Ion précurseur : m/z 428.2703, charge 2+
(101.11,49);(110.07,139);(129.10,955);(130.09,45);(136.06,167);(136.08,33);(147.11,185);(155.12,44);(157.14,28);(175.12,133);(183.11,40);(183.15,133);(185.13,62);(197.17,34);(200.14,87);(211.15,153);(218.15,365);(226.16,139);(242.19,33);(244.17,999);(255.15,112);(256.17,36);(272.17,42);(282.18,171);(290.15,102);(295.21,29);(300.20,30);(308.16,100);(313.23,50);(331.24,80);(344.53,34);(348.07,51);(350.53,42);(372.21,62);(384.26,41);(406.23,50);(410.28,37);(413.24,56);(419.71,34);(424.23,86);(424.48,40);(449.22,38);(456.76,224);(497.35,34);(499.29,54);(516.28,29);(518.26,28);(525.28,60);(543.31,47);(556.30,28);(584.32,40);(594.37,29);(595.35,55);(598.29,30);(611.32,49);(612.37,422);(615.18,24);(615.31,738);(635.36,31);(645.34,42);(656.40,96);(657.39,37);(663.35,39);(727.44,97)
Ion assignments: {"101.11": "a1", "129.10": "y1-H2O", "130.09": "y1-NH3", "147.11": "y1", "183.11": "b2-NH3", "200.14": "b2", "226.16": "y2-H2O", "244.17": "y2", "256.17": "int AIA", "295.21": "b3-H2O", "313.23": "b3", "384.26": "b4", "413.24": "int IALD", "497.35": "b5", "543.31": "y5", "594.37": "b6-H2O", "595.35": "b6-NH3", "612.37": "b6", "656.40": "y6", "727.44": "y7"}
Top candidate: KAIALDPK - very strong, 99%
Precursor mass error: +4.1 ppm
From protein: Tetratricopeptide repeat (DEACI_0240, A0A8S0WKU4)
Position in protein: 106-113
Species: Acididesulfobacillus acetoxydans

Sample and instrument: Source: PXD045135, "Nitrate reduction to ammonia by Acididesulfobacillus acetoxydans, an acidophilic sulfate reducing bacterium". Species sampled: Acididesulfobacillus acetoxydans. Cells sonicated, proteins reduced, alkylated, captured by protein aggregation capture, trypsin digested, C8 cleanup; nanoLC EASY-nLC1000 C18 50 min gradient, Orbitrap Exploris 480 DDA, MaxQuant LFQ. The sample: strain: DSM 29876; material: cells; medium: anoxic basal medium with glycerol and yeast extract; time: mid-exponential phase; treatment: sulfate as electron acceptor (20 mM sulfate). Cleavage enzyme: trypsin. Spectra were acquired by HCD fragmentation; the instrument was Orbitrap Exploris 480.